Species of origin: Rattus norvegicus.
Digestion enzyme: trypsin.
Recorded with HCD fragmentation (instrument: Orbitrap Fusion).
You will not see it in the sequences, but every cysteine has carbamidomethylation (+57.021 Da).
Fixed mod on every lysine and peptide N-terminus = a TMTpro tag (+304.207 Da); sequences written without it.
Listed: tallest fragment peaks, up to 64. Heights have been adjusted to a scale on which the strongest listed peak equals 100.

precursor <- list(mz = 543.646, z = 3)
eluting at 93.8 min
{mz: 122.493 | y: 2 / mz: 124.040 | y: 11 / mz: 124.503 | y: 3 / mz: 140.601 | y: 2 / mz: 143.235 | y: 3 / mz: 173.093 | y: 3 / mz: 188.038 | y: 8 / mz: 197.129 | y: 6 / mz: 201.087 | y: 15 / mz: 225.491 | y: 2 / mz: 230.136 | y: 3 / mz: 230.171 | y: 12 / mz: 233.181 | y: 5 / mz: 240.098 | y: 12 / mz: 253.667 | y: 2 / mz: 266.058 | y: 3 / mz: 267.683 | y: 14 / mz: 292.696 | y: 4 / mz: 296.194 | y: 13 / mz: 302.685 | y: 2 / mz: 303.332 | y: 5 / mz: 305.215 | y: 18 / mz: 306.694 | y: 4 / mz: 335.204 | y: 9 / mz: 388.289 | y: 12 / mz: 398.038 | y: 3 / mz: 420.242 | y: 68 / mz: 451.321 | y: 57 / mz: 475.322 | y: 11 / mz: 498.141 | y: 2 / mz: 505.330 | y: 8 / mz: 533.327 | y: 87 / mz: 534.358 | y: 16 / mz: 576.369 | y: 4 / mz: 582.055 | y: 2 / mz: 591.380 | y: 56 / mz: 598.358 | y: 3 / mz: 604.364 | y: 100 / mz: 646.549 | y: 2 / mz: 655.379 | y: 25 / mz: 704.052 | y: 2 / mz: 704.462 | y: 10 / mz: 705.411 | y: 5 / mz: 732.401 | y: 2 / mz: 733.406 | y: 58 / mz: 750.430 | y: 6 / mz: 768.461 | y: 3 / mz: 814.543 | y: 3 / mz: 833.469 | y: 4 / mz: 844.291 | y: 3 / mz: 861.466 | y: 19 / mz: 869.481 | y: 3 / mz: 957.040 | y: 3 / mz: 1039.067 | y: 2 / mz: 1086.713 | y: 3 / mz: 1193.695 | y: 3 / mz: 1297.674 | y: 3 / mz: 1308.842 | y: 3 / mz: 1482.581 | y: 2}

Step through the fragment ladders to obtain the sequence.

The neutral mass calculated from the precursor m/z 543.646 and charge 3+ is 1627.916 Da.

y ions: C-terminus first, starting mass water plus a proton (19.018):
y1 451.321: +432.303 = K(+304.21)
y2 598.358: +147.037 = M(+15.99)
y3 655.379: +57.021 = G
y4 768.461: +113.082 = L/I
Between the last y ion and the whole peptide (MH+): 860.46 = a gap that this step does not resolve

From a start of one proton (1.007), the b ions read from the N-terminal end:
b1 420.242: +419.235 = D with the terminal +304.21
b2 533.327: +113.085 = L/I
b3 604.364: +71.037 = A
b4 733.406: +129.042 = E
b5 861.466: +128.060 = Q

The matched peptide reads DIAEQLGM(ox)K and has a calculated mass of 1627.910 Da. The mass differences alone cannot distinguish L from I.

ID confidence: 99%
Assigned peaks: 604.36 = b3+ | 533.33 = b2+ | 420.24 = b1+ | 733.41 = b4+ | 451.32 = y1+ | 591.38 = y3-CH4SO+ | 655.38 = y3+ | 861.47 = b5+ | 305.22 = tag ion | 534.36 = y2-CH4SO+ | 201.09 = internal AE | 704.46 = y4-CH4SO+ | 505.33 = a2+ | 705.41 = a4+ | 576.37 = a3+ | 833.47 = a5+ | 173.09 = internal AE-CO | 598.36 = y2+ | 768.46 = y4+